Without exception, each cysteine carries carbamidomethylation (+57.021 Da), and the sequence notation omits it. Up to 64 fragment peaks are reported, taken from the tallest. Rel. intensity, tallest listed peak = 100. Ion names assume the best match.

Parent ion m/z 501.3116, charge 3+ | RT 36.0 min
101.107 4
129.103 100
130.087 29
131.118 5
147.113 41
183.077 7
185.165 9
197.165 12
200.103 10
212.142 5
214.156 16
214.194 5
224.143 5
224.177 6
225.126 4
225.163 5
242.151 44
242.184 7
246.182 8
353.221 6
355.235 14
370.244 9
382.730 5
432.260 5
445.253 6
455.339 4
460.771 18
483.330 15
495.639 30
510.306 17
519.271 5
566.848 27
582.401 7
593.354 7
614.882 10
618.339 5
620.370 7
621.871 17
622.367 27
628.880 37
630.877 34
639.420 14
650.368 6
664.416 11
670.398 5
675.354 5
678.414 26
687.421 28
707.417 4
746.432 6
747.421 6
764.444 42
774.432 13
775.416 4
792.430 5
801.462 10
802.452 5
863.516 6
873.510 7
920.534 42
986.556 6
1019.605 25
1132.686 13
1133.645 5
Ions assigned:
- 147.113: y1 +K
- 246.182: y2 +V
- 707.417: y6
- 764.444: y7 +G
- 863.516: y8 +V
- 432.260: y8 2+
- 920.534: y9 +G
- 460.771: y9 2+
- 1019.605: y10 +V
- 510.306: y10 2+
- 1132.686: y11 +L
- 566.848: y11 2+
- 630.877: y12 2+ +Q
- 687.421: y13 2+ +L
- 242.184: b2 +KL
- 370.244: b3 +Q
- 483.330: b4 +L
- 582.401: b5 +V
- 639.420: b6 +G
- 628.880: b12 2+
- 678.414: b13 2+ +V
- 129.103: y1-H2O
- 130.087: y1-NH3
- 747.421: y7-NH3
- 622.367: y12-NH3 2+
- 224.177: b2-H2O
- 225.163: b2-NH3
- 353.221: b3-NH3
- 620.370: b12-NH3 2+
- 101.107: a1
- 214.194: a2
- 455.339: a4
- 495.639: precursor-NH3 3+
- 214.156: int(LQ-CO)
- 242.151: int(LQ)
- 355.235: int(LQL)
Match: KLQLVGVGYRAAVK (secure)
Formula: C69H120N20O17
Theoretical neutral mass: 1500.9140 Da
Mass error: -0.7 ppm
Cleavages seen: 10 of 13
Protein: Large ribosomal subunit protein uL6 (rplF, P0AG57)
Protein positions: 86-99
Taxon: Escherichia coli
Measured neutral mass: 1500.913 Da

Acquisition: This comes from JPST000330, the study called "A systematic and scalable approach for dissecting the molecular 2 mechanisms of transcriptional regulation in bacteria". Biological source: Escherichia coli. The study combines massively parallel reporter assays, DNA affinity chromatography with SILAC mass spectrometry, and information-theoretic modelling to dissect bacterial promoters in Escherichia coli. Promoter DNA regions, such as those of dgoR and purT, are used as baits to identify the transcription factors that bind them, with scrambled DNA as a control. SILAC-labelled E. coli lysates were enriched for proteins binding immobilised promoter DNA versus scrambled DNA, digested and analysed by LC-MS/MS on an LTQ Orbitrap Elite. Protease used: trypsin. Tandem mass spectra were obtained on LTQ Orbitrap Elite by means of HCD fragmentation.